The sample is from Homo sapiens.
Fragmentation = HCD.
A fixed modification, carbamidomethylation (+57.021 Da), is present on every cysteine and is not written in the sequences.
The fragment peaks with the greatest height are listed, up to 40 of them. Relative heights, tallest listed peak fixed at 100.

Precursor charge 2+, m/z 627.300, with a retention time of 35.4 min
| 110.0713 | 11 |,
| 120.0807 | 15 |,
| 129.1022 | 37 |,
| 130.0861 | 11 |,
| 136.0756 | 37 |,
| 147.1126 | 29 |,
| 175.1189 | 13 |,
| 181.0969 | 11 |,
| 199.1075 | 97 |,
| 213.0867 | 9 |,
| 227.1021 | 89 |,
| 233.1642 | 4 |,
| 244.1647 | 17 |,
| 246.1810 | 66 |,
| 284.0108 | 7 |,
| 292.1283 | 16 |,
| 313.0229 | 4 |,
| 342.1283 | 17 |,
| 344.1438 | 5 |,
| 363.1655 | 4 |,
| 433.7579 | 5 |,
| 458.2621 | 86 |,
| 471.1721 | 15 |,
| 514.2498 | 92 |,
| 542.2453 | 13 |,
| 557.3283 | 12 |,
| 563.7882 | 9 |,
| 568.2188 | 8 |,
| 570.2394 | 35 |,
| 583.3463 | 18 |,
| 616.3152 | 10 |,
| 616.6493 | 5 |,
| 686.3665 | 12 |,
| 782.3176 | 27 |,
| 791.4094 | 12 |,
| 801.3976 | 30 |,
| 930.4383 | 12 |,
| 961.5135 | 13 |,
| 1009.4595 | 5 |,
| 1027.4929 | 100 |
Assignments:
147.11 → y1
246.18 → y2
458.26 → y4
557.33 → y5
686.37 → y6
801.40 → y7
930.44 → y8
1027.49 → y9
514.25 → y9++
227.10 → b2
568.22 → b5
129.10 → y1-H2O
130.09 → y1-NH3
199.11 → a2
213.09 → int PD
342.13 → int PED
344.14 → int DEV
471.17 → int EPED
570.24 → int PEDEV
Proposed peptide: PEPEDEVPDVK
Probability correct: 0.99
Lower-ranked matches: nothing close
Monoisotopic mass: 1252.5823 Da
From protein: Small ribosomal subunit protein uS5m (MRPS5, P82675)
Protein positions: 395-405
Organism: Homo sapiens
Precursor neutral mass: 1252.585 Da
Residues whose order the peaks leave open: P1-E2, P8-D9